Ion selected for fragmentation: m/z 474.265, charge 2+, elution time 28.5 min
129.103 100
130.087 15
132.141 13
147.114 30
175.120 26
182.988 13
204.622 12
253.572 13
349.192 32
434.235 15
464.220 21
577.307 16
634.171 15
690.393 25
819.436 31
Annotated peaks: 147.114 y1; 349.192 y3; 464.220 y4; 577.307 y5; 690.393 y6; 819.436 y7; 129.103 y1-18; 130.087 y1-17
Possible identities: {"KEILDAMK": "99%"}
Theoretical neutral mass: 946.5158 Da | Share of listed intensity explained: 72% | Cleavages seen: 6 of 7 | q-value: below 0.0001 | Source protein: Protein enabled (LOC113505047, A0A7E5WRE6) | Protein's organism: Trichoplusia ni

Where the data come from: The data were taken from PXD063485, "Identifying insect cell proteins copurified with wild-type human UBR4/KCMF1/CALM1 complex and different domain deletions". Biological source: Trichoplusia ni. Recorded for this sample: strain: High Five cells; material: purified recombinant human UBR4/KCMF1/CALM1 complex with copurified insect proteins; extract: HisTrap affinity and size-exclusion purification. Proteolysis: trypsin. MS/MS on Orbitrap Exploris 480, fragmentation by HCD.